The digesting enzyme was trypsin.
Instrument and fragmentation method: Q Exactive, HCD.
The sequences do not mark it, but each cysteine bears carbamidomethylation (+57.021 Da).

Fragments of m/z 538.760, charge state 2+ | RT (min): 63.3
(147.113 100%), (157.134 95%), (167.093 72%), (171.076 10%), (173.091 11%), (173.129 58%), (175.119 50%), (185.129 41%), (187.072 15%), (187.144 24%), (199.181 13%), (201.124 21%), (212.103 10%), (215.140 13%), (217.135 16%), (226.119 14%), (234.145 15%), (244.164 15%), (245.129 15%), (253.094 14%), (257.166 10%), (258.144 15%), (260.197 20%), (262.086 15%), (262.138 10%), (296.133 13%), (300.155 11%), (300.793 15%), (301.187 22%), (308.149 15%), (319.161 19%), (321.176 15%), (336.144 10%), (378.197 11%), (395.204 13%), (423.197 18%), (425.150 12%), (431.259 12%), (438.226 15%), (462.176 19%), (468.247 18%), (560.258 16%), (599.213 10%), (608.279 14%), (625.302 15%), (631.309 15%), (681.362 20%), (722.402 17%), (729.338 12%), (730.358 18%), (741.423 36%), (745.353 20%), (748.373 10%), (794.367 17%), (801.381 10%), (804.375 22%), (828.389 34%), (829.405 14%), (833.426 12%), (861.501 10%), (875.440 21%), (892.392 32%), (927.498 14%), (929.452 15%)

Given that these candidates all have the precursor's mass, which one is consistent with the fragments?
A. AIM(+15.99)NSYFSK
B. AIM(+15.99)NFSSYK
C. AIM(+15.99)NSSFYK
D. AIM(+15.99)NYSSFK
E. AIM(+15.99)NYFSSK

Selected: E, AIM(+15.99)NYFSSK.

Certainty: firm
Fragment annotation:
147.11,y1
234.15,y2
321.18,y3
468.25,y4
631.31,y5
745.35,y6
892.39,y7
185.13,b2
828.39,y7-CH4SO
157.13,a2
425.15,int. M(+15.99)NY